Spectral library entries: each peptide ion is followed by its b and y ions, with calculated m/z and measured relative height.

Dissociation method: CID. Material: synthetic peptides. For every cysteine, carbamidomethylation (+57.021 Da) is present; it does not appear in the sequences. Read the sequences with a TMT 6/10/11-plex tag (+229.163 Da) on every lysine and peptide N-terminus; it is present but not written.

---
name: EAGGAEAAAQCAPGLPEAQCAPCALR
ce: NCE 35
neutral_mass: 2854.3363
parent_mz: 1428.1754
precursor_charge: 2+
mz_array: [430.250,487.271,544.293,615.330,616.324,687.361,744.373,815.410,847.391,885.908,886.447,957.484,975.450,1046.487,1085.542,1156.533,1175.530,1245.573,1272.582,1316.610,1385.666,1442.688,1470.684,1539.741,1583.769,1610.778,1680.821,1770.808,1809.864,1880.901,1898.867,1969.904]
intensity_array: [200,300,700,1000,1300,500,2500,2500,700,100,2600,2500,600,2600,2600,100,300,3000,9600,5601,600,900,1000,10000,4099,1899,100,1700,800,400,800,1300]
ann: ["b2+","b3+","b4+","b5+","y5+","y6+","b6+","b7+","y7+","y16++","b8+","b9+","y8+","y9+","b10+","y22++","y10+","b11+","y11+","b12+","y12+","y13+","b14+","y14+","b15+","y15+","b16+","y16+","b17+","b18+","y17+","y18+"]

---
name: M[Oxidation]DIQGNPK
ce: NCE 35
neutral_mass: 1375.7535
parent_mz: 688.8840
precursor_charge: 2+
mz_array: [376.276,377.206,386.729,443.271,473.328,492.233,500.785,587.371,605.317,644.393,733.375,772.451,790.397,885.536,904.440,1000.562,1001.492]
intensity_array: [2600,1200,200,500,10000,3999,400,1300,1600,4900,1500,3000,500,7900,5298,2200,1899]
ann: ["y1+","b1+","y5++","y6++","y2+","b2+","y7++","y3+","b3+","y4+","b4+","y5+","b5+","y6+","b6+","y7+","b7+"]

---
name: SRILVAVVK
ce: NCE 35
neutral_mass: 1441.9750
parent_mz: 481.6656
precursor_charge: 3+
mz_array: [237.155,238.176,287.710,293.697,317.202,350.239,376.276,399.774,429.305,435.292,473.303,475.344,484.826,485.847,534.361,563.897,574.413,586.387,645.450,699.471,744.518,798.540,857.602,869.577,968.645,970.686,1067.714]
intensity_array: [1100,200,100,300,100,1200,5498,1600,100,5698,600,7300,800,100,2600,200,2700,100,10000,400,800,500,300,1000,700,300,400]
ann: ["b2++","y2++","y3++","b3++","b1+","b4++","y1+","b5++","y6++","b6++","b2+","y2+","b7++","y7++","b8++","y8++","y3+","b3+","y4+","b4+","y5+","b5+","y6+","b6+","b7+","y7+","b8+"]

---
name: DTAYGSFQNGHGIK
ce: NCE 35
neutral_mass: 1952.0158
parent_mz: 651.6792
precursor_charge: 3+
mz_array: [342.224,345.197,370.734,376.276,427.756,446.245,489.360,491.785,517.282,546.381,565.319,608.835,637.346,680.345,683.440,704.328,718.878,732.839,737.367,740.462,754.396,789.381,804.920,824.399,854.505,971.467,982.563,1099.526,1213.569,1270.590]
intensity_array: [1700,700,500,4500,700,300,2500,200,1000,10000,500,500,1300,1200,1500,2700,900,3899,1100,1500,400,2200,900,1700,1300,1100,100,1200,800,1200]
ann: ["y4++","b1+","y5++","y1+","y6++","b2+","y2+","y7++","b3+","y3+","y8++","y9++","y10++","b4+","y4+","b11++","y11++","b12++","b5+","y5+","y12++","b13++","y13++","b6+","y6+","b7+","y7+","b8+","b9+","b10+"]

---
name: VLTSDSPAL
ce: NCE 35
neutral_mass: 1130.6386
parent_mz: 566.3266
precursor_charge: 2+
mz_array: [300.192,329.239,387.224,442.323,543.370,589.283,630.402,690.330,745.429,803.415,832.461,1000.551]
intensity_array: [5442,253,633,1140,886,253,253,380,886,127,10000,2404]
ann: ["y3+","b1+","y4+","b2+","b3+","y6+","b4+","y7+","b5+","y8+","b6+","b8+"]

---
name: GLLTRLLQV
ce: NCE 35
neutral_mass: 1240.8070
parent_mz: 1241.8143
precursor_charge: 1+
mz_array: [400.276,513.360,614.407,628.414,729.462,770.509,842.546,883.593,955.630,996.677,1124.735]
intensity_array: [1100,2100,1700,500,900,3201,600,1899,600,5498,10000]
ann: ["b2+","b3+","b4+","y5+","y6+","b5+","y7+","b6+","y8+","b7+","b8+"]

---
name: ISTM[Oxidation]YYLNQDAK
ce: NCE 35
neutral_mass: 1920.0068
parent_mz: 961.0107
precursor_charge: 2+
mz_array: [343.254,376.276,430.286,447.313,459.266,531.334,540.798,562.340,678.369,690.398,746.371,789.887,804.441,841.433,917.525,1004.496,1080.589,1117.580,1231.623,1243.652,1359.682,1390.687,1474.708,1491.735,1545.746,1578.767]
intensity_array: [1801,3101,800,10000,500,1400,300,1200,600,1500,400,800,3999,1300,5498,1600,2500,2300,900,1400,900,500,8101,1200,2200,2000]
ann: ["b1+","y1+","b2+","y2+","y6++","b3+","y7++","y3+","b4+","y4+","y10++","y11++","y5+","b5+","y6+","b6+","y7+","b7+","b8+","y8+","b9+","y9+","b10+","y10+","b11+","y11+"]

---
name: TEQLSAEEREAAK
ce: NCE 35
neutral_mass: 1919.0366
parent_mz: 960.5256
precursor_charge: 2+
mz_array: [331.218,376.276,447.313,460.260,466.772,518.350,531.293,588.319,610.328,637.333,647.393,666.870,701.403,730.899,737.373,772.891,788.435,795.420,803.494,859.472,932.536,988.515,1061.579,1117.557,1132.616,1219.648,1273.659,1332.732,1402.701,1460.791,1473.738,1544.775,1589.833]
intensity_array: [900,1801,1300,3000,200,2300,100,4700,300,500,1899,900,4600,5098,1600,2100,3000,900,7002,2600,10000,6899,1801,4199,2500,4299,1400,2000,1700,2300,700,1700,1200]
ann: ["b1+","y1+","y2+","b2+","y6++","y3+","y7++","b3+","y9++","b9++","y4+","y10++","b4+","y11++","b11++","b12++","b5+","y12++","y5+","b6+","y6+","b7+","y7+","b8+","y8+","y9+","b9+","y10+","b10+","y11+","b11+","b12+","y12+"]

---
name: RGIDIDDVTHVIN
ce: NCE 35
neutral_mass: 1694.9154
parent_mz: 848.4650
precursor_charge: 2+
mz_array: [345.213,386.271,450.261,482.272,507.775,556.377,557.309,583.320,607.833,627.322,655.833,671.404,676.362,682.388,725.896,782.438,784.488,797.415,899.515,912.442,1014.542,1025.526,1113.610,1214.658,1351.717,1450.785]
intensity_array: [100,200,200,200,1300,400,2600,300,300,300,200,2300,6001,500,10000,8901,1000,1100,2400,100,2600,700,700,500,200,100]
ann: ["y3+","b1+","b6++","y4+","b7++","b3+","b8++","y5+","b9++","y11++","y12++","b4+","b10++","y6+","b11++","b12++","b5+","y7+","b6+","y8+","b7+","y9+","b8+","b9+","b10+","b11+"]

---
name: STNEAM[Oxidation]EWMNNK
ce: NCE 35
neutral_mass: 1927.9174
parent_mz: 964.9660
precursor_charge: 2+
mz_array: [604.362,661.335,732.373,735.402,921.481,1008.451]
intensity_array: [5000,10000,5000,10000,10000,5000]
ann: ["y3+","b4+","b5+","y4+","y5+","b7+"]

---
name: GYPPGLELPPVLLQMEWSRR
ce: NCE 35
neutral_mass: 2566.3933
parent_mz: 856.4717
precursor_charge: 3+
mz_array: [450.255,701.382,733.374,756.411,812.953,814.466,943.509,962.527,1011.054,1056.593,1059.580]
intensity_array: [2222,3333,1111,2222,2222,1111,2222,2222,2222,2222,10000]
ann: ["b2+","b5+","y5+","y12++","y13++","b6+","b7+","y16++","y17++","b8+","y18++"]

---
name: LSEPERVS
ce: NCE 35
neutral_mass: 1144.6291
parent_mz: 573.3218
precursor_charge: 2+
mz_array: [343.254,361.219,402.198,430.286,471.266,490.262,520.801,587.315,656.382,716.357,785.424,803.389]
intensity_array: [1200,1500,200,900,10000,200,3701,4299,100,300,2500,2200]
ann: ["b1+","y3+","y7++","b2+","b6++","y4+","b7++","y5+","b4+","y6+","b5+","y7+"]

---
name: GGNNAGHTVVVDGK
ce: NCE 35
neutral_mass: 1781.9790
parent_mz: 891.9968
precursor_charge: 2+
mz_array: [287.192,344.213,376.276,419.212,433.297,458.256,469.736,473.792,519.270,542.322,548.324,568.804,570.832,572.299,606.351,618.338,643.336,647.393,663.372,675.852,700.358,704.363,720.394,746.461,748.905,837.417,845.529,938.464,946.577,1037.533,1083.636,1136.601,1140.657,1211.695,1235.669,1325.737,1350.696,1407.718,1439.780]
intensity_array: [107,107,1183,107,10000,430,215,215,215,107,1720,215,323,1613,215,323,1505,2258,323,215,1290,323,645,2903,323,2795,1936,1075,1827,1827,753,2151,1398,753,1398,215,8174,215,107]
ann: ["b1+","b2+","y1+","b7++","y2+","b3+","b8++","y7++","b9++","y8++","y3+","b10++","y9++","b4+","y10++","b11++","b5+","y4+","y11++","b12++","b6+","b13++","y12++","y5+","y13++","b7+","y6+","b8+","y7+","b9+","y8+","b10+","y9+","y10+","b11+","y11+","b12+","b13+","y12+"]